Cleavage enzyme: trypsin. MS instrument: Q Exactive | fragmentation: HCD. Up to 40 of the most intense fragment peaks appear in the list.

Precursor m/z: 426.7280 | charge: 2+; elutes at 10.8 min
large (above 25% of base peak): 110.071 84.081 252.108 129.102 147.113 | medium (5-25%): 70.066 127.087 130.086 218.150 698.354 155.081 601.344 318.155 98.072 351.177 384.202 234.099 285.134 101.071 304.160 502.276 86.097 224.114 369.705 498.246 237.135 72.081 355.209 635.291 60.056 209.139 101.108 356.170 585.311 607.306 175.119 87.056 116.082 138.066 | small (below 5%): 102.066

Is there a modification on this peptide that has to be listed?
The answer is no.

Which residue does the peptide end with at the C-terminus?
K, that is, lysine.

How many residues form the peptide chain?
The peptide has 8 residues.

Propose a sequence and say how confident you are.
{"GGHVFHAK": "firm"}

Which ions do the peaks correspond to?
V immonium: 72.081
K-NH3 immonium: 84.081
a2: 87.056
K immonium: 101.108
H immonium: 110.071
y1-H2O: 129.102
y1-NH3: 130.086
y1: 147.113
internal HV-CO: 209.139
y2: 218.150
a3: 224.114
b3-H2O: 234.099
internal HV: 237.135
b3: 252.108
internal FH: 285.134
b6++: 318.155
b4: 351.177
y3: 355.209
internal FHA: 356.170
y6++: 369.705
internal HVF: 384.202
b5: 498.246
y4: 502.276
y5: 601.344

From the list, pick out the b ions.
b3, b4, b5 and b6.

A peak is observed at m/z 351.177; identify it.
The ion at m/z 351.177 is b4, corresponding to the first 4 residues (GGHV), charge 1+.

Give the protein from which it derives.
Putative iron-sulfur cluster-binding protein (HMP0721_2473, E6MKD7, Pseudoramibacter alactolyticus), residues 82 to 89.

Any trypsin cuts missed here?
No.